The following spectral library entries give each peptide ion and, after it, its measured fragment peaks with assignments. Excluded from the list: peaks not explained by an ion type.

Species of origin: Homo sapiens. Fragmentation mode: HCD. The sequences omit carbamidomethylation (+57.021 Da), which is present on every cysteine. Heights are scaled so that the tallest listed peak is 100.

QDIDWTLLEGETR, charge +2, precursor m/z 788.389
```text
1332.689 20 y11
1219.604 41 y10
1114.544 2 b9
1104.576 36 y9
1097.535 3 b9-H2O isotope
1096.534 3 b9-H2O
918.493 71 y8
872.425 3 b7
854.407 3 b7-H2O
817.444 46 y7
779.385 100 p-H2O^2+
759.338 3 b6
742.309 13 b6-NH3
741.327 3 b6-H2O
704.361 65 y6
658.288 7 b5
641.262 10 b5-NH3
630.292 2 a5
591.277 51 y5
573.261 2 y5-H2O
552.791 3 y9^2+
472.206 15 b4
462.233 47 y4
455.181 23 b4-NH3
454.196 13 b4-H2O
405.211 3 y3
357.178 26 b3
340.153 8 b3-NH3
339.168 4 b3-H2O
329.186 2 a3
302.116 3 int DW
288.136 2 int WT
276.168 19 y2
244.094 38 b2
229.119 2 int DI
227.068 6 b2-NH3
226.083 7 b2-H2O
216.098 3 a2
175.120 7 y1
159.093 19 immonium W
```
Match confidence: confident, 99%

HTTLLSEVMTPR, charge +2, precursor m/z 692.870
```text
1247.669 24 y11
1146.627 85 y10
1128.611 25 y10-H2O
1045.582 37 y9
932.496 40 y8
819.410 60 y7
732.375 14 y6
683.864 20 p-H2O^2+
603.332 40 y5
566.336 4 b5
548.321 10 b5-H2O
504.268 9 y4
435.237 15 b4-H2O
373.221 10 y3
322.154 15 b3-H2O
272.174 21 y2
255.147 23 y2-NH3
239.116 61 b2
221.105 37 b2-H2O
211.121 7 a2
175.120 33 y1
110.072 100 immonium H
```
Match confidence: confident, 99%

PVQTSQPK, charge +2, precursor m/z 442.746
```text
787.436 21 y7
688.365 61 y6
671.335 47 y6-NH3
670.352 12 y6-H2O
560.304 29 y5
459.257 9 y4
445.205 6 int QTSQ
335.681 6 y6-H2O^2+
325.186 7 b3
244.167 42 y2
230.114 6 int QT
226.154 9 y2-H2O
197.129 29 b2
169.134 100 a2
147.114 4 y1
129.103 6 y1-H2O
```
Match confidence: confident, 99%

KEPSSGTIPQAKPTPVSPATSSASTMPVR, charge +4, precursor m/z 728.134
```text
1096.573 11 b11
1036.509 15 y10
1025.530 4 b10
979.022 4 b20-H2O^2+
937.494 11 b19^2+
935.461 23 y9
853.461 22 b17^2+
848.436 25 y8
844.457 23 b17-H2O^2+
800.417 51 b8
782.404 16 b8-H2O
761.402 43 y7
711.891 8 b14^2+
690.362 100 y6
687.334 13 b7
672.343 7 y6-H2O
669.324 10 b7-H2O
623.356 8 int PQAKPT
603.329 40 y5
602.803 4 y12^2+
593.793 5 y12-H2O^2+
543.281 19 int PSSGTI
502.282 44 y4
425.252 5 int PQAK
395.229 4 int PTPV
371.241 50 y3
354.213 14 y3-NH3
297.156 7 int PQA
270.145 15 int PAT
258.146 4 b2
256.130 7 b5-H2O^2+
252.134 16 int PAT-H2O
240.135 20 b2-H2O
226.119 13 int PQ
197.129 7 int PV
185.093 4 int PS
175.120 17 y1
169.134 14 int PV-CO
169.098 18 b3-H2O^2+
```
Match confidence: confident, 99%